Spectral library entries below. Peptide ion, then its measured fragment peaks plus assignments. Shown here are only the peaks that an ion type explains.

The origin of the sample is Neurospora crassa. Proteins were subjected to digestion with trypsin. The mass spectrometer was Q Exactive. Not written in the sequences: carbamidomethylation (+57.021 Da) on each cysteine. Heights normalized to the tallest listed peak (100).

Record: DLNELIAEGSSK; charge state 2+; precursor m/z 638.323
102.056 9 immonium E
129.103 36 y1-H2O
130.087 12 y1-NH3
147.113 12 y1
201.088 5 internal AE
201.124 100 a2
215.140 6 internal EL-CO
216.098 12 internal NE-CO
226.082 12 internal NE-H2O
228.135 5 internal LN
229.119 29 b2
234.145 14 y2
243.134 7 internal EL
244.093 39 internal NE
258.110 6 internal AEG
321.179 8 y3
325.151 4 b3-H2O
339.167 5 internal LNE-H2O
343.162 14 b3
357.177 19 internal LNE
360.189 5 y4-H2O
378.199 31 y4
455.179 5 b4-NH3
472.205 16 b4
489.233 7 y5-H2O
507.241 20 y5
560.267 5 y6-H2O
578.278 56 y6
691.363 36 y7
804.446 19 y8
933.485 6 y9
How sure: confident, 99%

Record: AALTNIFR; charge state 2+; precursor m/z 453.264
112.087 12 immonium R-NH3
115.087 66 a2
120.081 100 immonium F
143.082 47 b2
157.109 8 y1-H2O
157.133 21 internal AL-CO
158.093 17 y1-NH3
175.119 72 y1
185.129 9 internal AL
187.145 15 internal LT-CO
197.129 14 internal LT-H2O
200.140 8 internal NI-CO
215.139 12 internal LT
216.098 20 internal TN
228.135 7 internal NI
305.161 24 y2-NH3
311.173 8 internal LTN-H2O
322.188 27 y2
329.183 14 internal LTN
435.277 15 y3
532.288 11 y4-NH3
549.315 54 y4
650.362 98 y5
745.433 9 y6-H2O
763.448 45 y6
834.479 7 y7
How sure: confident, 99%

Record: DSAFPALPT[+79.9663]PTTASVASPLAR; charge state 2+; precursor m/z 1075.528
112.088 17 immonium R-NH3
120.081 93 immonium F
175.119 73 y1
185.056 30 b2-H2O
240.135 65 internal ASV-H2O
256.093 70 b3-H2O
258.146 36 internal ASV
274.104 51 b3
282.183 55 internal PAL
316.165 20 internal AFP
456.297 20 y4
543.331 18 y5
614.366 29 y6
627.351 22 y13-H3PO4^2
800.469 30 y8
871.502 16 y9
972.544 19 y10
1170.654 81 y12
1350.743 100 y14-H3PO4
How sure: confident, 99%